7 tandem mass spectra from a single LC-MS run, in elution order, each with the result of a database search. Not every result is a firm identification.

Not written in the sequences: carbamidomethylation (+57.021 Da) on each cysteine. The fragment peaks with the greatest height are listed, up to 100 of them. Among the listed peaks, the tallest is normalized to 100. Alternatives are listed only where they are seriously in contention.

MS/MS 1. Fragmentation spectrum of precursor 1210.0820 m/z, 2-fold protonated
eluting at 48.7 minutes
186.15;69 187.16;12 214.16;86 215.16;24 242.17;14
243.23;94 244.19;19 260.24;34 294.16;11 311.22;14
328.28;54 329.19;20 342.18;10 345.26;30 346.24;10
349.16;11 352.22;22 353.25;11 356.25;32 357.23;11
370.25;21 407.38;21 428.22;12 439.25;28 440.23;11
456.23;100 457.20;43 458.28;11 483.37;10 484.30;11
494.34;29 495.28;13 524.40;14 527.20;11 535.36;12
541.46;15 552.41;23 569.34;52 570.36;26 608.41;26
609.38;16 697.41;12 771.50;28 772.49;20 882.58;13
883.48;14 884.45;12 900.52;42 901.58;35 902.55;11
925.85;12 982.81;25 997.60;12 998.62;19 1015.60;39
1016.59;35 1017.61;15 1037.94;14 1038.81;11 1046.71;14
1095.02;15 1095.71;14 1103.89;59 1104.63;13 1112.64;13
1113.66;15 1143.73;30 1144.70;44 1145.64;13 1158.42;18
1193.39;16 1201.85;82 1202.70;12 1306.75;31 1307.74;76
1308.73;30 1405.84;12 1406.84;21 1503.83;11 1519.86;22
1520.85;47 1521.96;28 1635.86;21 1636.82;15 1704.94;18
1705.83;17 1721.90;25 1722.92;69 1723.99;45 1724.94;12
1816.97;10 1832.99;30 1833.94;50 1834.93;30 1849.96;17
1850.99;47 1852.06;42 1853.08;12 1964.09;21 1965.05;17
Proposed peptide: NVNQIQSDNVYKDEYN(deam)SFLK [60%]; alternatively NVNQIQSDN(deam)VYKDEYNSFLK [25%]
Fragment ions for the leading candidate: 260.24 = y2, 407.38 = y3, 494.34 = y4, 772.49 = y6, 901.58 = y7, 1016.59 = y8, 1144.70 = y9, 1307.74 = y10, 1406.84 = y11, 1520.85 = y12, 1635.86 = y13, 1722.92 = y14, 1850.99 = y15, 1964.09 = y16, 982.81 = y16++, 1046.71 = y17++, 1103.89 = y18++, 214.16 = b2, 328.28 = b3, 456.23 = b4, 569.34 = b5, 697.41 = b6, 1112.64 = b10, 1503.83 = y12-NH3, 1704.94 = y14-H2O, 1832.99 = y15-H2O, 1833.94 = y15-NH3, 311.22 = b3-NH3, 439.25 = b4-NH3, 552.41 = b5-NH3, 882.58 = b8-NH3, 1095.71 = b10-NH3, 186.15 = a2, 541.46 = a5, 440.23 = b4-NH3 M+1, 495.28 = y4 M+1, 570.36 = b5 M+1, 902.55 = y7 M+1, 1017.61 = y8 M+1, 1145.64 = y9 M+1, 1308.73 = y10 M+1, 1521.96 = y12 M+1, 1636.82 = y13 M+1, 1723.99 = y14 M+1, 1834.93 = y15-NH3 M+1, 1852.06 = y15 M+1, 1965.05 = y16 M+1

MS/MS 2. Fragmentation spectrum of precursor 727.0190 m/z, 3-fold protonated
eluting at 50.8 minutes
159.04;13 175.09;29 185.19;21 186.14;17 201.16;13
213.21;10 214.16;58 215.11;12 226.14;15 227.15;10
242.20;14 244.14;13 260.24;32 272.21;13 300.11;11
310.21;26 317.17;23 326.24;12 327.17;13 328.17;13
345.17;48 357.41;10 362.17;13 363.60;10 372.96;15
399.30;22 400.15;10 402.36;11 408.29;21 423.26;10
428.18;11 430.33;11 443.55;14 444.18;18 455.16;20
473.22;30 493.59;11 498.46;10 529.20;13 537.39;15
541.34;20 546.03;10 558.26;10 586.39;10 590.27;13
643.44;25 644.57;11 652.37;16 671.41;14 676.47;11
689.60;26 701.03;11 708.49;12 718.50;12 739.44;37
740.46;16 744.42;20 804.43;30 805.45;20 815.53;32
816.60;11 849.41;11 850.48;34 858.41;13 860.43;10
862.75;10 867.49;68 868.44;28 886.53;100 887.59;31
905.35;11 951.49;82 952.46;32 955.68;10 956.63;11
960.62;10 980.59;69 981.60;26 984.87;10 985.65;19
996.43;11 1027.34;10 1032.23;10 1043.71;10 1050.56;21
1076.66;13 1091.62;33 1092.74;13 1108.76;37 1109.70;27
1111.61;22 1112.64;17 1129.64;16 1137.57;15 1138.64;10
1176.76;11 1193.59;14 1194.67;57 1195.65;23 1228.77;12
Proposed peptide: RGTGGVDTAAVGSVFDVS(fo)NADR [85%]
Fragment ions: 175.09 = y1, 590.27 = y5, 804.43 = y7, 951.49 = y8, 1050.56 = y9, 1137.57 = y10, 1194.67 = y11, 718.50 = y14++, 214.16 = b2, 643.44 = b7, 744.42 = b8, 372.96 = b8++, 815.53 = b9, 408.29 = b9++, 886.53 = b10, 985.65 = b11, 493.59 = b11++, 1129.64 = b13, 1228.77 = b14, 272.21 = y2-H2O, 671.41 = y6-H2O, 1111.61 = b13-H2O, 644.57 = b7 M+1, 805.45 = y7 M+1, 816.60 = b9 M+1, 887.59 = b10 M+1, 952.46 = y8 M+1, 1112.64 = b13-H2O M+1, 1138.64 = y10 M+1, 1195.65 = y11 M+1

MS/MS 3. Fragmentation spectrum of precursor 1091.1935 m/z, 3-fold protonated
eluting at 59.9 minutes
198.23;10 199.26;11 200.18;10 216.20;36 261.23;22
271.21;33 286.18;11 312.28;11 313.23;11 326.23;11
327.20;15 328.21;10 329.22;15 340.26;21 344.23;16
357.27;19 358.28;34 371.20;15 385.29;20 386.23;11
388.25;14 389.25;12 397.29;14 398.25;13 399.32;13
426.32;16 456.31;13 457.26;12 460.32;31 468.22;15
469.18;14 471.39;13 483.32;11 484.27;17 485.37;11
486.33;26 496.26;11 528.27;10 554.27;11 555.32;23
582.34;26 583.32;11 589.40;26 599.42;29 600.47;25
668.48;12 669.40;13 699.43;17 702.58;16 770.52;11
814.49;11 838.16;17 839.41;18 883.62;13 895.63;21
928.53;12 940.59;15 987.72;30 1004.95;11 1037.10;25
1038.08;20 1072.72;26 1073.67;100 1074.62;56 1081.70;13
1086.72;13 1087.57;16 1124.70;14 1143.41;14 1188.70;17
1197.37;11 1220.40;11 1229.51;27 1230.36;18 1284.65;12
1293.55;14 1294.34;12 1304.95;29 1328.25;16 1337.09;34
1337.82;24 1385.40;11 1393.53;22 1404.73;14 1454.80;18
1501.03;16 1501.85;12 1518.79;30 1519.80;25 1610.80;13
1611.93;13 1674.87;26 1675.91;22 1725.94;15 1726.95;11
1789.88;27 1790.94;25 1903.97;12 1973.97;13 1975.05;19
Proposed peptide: AAQSQLSQGDLVVAIDGVN(deam)TDTM(ox)THLEAQNK [50%]; alternatively AAQSQLSQ(deam)GDLVVAIDGVNTDTM(ox)THLEAQNK [15%]
Fragment ions for the leading candidate: 261.23 = y2, 460.32 = y4, 589.40 = y5, 702.58 = y6, 839.41 = y7, 940.59 = y8, 1087.57 = y9, 1188.70 = y10, 1404.73 = y12, 1519.80 = y13, 1903.97 = y17, 1975.05 = y18, 987.72 = y18++, 1337.09 = y25++, 271.21 = b3, 358.28 = b4, 486.33 = b5, 599.42 = b6, 814.49 = b8, 340.26 = b4-H2O, 582.34 = b6-NH3, 668.48 = b7-H2O, 669.40 = b7-NH3, 1081.70 = b11-H2O, 583.32 = b6-NH3 M+1

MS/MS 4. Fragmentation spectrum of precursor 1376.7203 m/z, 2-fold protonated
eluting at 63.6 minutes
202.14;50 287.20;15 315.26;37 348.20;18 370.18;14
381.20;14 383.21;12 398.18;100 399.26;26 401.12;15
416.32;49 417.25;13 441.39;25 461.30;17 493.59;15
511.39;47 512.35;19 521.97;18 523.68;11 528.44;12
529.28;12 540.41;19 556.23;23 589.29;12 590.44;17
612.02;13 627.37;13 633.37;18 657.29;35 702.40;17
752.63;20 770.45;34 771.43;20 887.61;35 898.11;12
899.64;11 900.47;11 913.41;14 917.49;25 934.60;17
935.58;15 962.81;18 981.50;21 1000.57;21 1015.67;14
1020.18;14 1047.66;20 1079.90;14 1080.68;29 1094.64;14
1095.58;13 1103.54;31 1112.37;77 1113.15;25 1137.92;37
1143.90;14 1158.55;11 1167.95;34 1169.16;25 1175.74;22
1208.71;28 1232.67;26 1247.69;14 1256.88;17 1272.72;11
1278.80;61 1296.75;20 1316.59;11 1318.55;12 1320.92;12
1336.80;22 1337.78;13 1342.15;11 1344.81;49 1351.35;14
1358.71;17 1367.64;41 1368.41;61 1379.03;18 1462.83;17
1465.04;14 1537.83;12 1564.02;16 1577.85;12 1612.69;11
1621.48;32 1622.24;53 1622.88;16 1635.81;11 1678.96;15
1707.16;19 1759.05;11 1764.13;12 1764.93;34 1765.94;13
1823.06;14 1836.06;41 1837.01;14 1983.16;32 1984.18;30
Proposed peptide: SNITIPSDTPEM(ox)LQAHINALQISNK as its M+1 isotope [75%]; alternatively SNITIPSDTP(ox)EMLQAHINALQISNK as its M+1 isotope [10%]
Fragment ions for the leading candidate: 348.20 = y3, 461.30 = y4, 589.29 = y5, 702.40 = y6, 887.61 = y8, 1000.57 = y9, 1137.92 = y10, 1208.71 = y11, 1336.80 = y12, 1823.06 = y16, 962.81 = y17++, 1020.18 = y18++, 1112.37 = y20++, 202.14 = b2, 315.26 = b3, 416.32 = b4, 511.39 = b5-H2O, 287.20 = a3, 1367.64 = precursor-H2O++, 417.25 = b4 M+1, 1337.78 = y12 M+1

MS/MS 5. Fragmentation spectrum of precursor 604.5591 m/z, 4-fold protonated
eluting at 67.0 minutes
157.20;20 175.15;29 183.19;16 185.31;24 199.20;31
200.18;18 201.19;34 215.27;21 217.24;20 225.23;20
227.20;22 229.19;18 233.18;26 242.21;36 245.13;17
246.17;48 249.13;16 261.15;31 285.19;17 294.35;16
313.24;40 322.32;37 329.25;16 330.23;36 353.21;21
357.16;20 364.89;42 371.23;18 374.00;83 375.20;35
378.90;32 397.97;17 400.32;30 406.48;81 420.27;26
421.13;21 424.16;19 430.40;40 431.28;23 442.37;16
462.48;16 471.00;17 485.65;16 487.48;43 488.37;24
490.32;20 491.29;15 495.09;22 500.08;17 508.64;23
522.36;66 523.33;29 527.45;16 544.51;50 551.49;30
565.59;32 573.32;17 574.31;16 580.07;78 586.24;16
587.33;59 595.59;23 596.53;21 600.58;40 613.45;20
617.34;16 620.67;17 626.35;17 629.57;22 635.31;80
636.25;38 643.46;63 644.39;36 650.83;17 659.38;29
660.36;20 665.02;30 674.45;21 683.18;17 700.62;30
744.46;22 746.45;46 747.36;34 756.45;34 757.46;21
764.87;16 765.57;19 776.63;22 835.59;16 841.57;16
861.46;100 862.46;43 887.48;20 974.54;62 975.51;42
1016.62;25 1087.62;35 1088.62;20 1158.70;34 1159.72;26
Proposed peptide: RQN(deam)KDLMELQALIDSHFEAR [80%]; alternatively RQ(deam)NKDLMELQALIDSHFEAR [15%]
Fragment ions for the leading candidate: 175.15 = y1, 246.17 = y2, 522.36 = y4, 659.38 = y5, 330.23 = y5++, 746.45 = y6, 374.00 = y6++, 861.46 = y7, 974.54 = y8, 1087.62 = y9, 544.51 = y9++, 1158.70 = y10, 580.07 = y10++, 700.62 = y12++, 764.87 = y13++, 285.19 = b2, 400.32 = b3, 643.46 = b5, 322.32 = b5++, 756.45 = b6, 378.90 = b6++, 887.48 = b7, 1016.62 = b8, 565.59 = b9++, 629.57 = b10++, 665.02 = b11++, 835.59 = b14++, 157.20 = y1-H2O, 229.19 = y2-NH3, 523.33 = y4 M+1, 757.46 = b6 M+1, 862.46 = y7 M+1, 975.51 = y8 M+1, 1088.62 = y9 M+1, 1159.72 = y10 M+1

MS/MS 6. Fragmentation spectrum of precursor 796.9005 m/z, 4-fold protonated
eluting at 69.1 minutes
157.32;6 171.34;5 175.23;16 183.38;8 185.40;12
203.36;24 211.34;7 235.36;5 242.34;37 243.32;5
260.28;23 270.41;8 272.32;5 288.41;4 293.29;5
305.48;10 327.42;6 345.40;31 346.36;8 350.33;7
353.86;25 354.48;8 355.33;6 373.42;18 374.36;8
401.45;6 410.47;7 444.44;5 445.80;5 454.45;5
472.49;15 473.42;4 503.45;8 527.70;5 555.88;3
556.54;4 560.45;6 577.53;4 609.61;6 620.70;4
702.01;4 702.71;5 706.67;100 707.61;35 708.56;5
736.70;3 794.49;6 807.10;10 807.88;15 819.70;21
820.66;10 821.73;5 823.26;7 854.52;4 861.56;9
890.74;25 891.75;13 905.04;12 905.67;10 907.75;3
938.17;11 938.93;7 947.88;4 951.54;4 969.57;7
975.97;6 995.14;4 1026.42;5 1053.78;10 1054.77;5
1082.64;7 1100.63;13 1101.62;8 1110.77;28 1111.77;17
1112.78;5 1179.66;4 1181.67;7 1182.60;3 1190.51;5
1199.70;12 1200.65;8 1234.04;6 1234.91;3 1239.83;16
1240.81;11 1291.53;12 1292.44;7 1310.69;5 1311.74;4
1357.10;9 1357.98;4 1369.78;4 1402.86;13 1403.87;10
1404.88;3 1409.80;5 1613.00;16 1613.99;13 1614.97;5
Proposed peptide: unassigned

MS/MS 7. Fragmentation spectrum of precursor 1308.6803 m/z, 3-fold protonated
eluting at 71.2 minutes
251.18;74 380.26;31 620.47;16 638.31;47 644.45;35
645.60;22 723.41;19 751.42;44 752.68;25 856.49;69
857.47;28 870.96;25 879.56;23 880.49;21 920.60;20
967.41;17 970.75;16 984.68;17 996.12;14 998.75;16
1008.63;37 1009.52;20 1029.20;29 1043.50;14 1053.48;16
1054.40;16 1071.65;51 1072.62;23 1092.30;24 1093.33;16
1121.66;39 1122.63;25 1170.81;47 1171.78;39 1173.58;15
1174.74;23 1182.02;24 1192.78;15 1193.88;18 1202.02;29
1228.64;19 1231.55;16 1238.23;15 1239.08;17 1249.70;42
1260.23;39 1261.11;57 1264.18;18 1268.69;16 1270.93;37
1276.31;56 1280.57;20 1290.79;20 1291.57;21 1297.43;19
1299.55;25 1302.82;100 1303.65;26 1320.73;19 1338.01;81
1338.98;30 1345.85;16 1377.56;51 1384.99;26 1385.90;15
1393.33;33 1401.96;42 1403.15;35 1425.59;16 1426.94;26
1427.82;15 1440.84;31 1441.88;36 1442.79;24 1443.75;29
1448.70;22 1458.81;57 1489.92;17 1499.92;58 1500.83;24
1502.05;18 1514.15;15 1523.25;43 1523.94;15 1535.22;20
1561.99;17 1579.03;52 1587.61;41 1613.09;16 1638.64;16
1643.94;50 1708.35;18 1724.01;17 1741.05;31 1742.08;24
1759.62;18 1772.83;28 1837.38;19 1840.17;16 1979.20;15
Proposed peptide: LHEEEIQELQAQIQEQ(deam)HVQIDVDVSKPDLTAALR [75%]; alternatively LHEEEIQELQAQIQ(deam)EQHVQIDVDVSKPDLTAALR [20%]
Fragment ions for the leading candidate: 644.45 = y6, 856.49 = y8, 984.68 = y9, 1071.65 = y10, 1170.81 = y11, 1384.99 = y13, 1499.92 = y14, 1613.09 = y15, 1741.05 = y16, 1840.17 = y17, 920.60 = y17++, 1239.08 = y22++, 1338.01 = y24++, 1458.81 = y26++, 1523.25 = y27++, 1587.61 = y28++, 1643.94 = y29++, 1708.35 = y30++, 1772.83 = y31++, 1837.38 = y32++, 251.18 = b2, 380.26 = b3, 638.31 = b5, 751.42 = b6, 879.56 = b7, 1008.63 = b8, 1121.66 = b9, 1249.70 = b10, 1320.73 = b11, 1448.70 = b12, 1561.99 = b13, 1043.50 = b17++, 1270.93 = b21++, 1377.56 = b23++, 1535.22 = b26++, 1724.01 = y16-NH3, 857.47 = y8 M+1, 1009.52 = b8 M+1, 1072.62 = y10 M+1, 1122.63 = b9 M+1, 1171.78 = y11 M+1, 1385.90 = y13 M+1, 1500.83 = y14 M+1, 1742.08 = y16 M+1

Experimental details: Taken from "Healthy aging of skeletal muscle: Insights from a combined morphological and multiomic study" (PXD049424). The material is from Homo sapiens. Label-free proteomic profiling of healthy human skeletal muscle biopsies from two groups, to describe molecular differences in muscle under physiological conditions. The proteomes of the two groups were compared as part of a combined morphological, transcriptomic and proteomic study. Recorded for this sample: material: skeletal muscle biopsy; clinical group: healthy (no neuromuscular disorder); extract: whole tissue protein lysate, tryptic digest. enzyme=trypsin. Instrument and fragmentation method: Orbitrap Fusion Lumos, HCD. Low-resolution MS/MS; allow 0.5 m/z on fragment masses.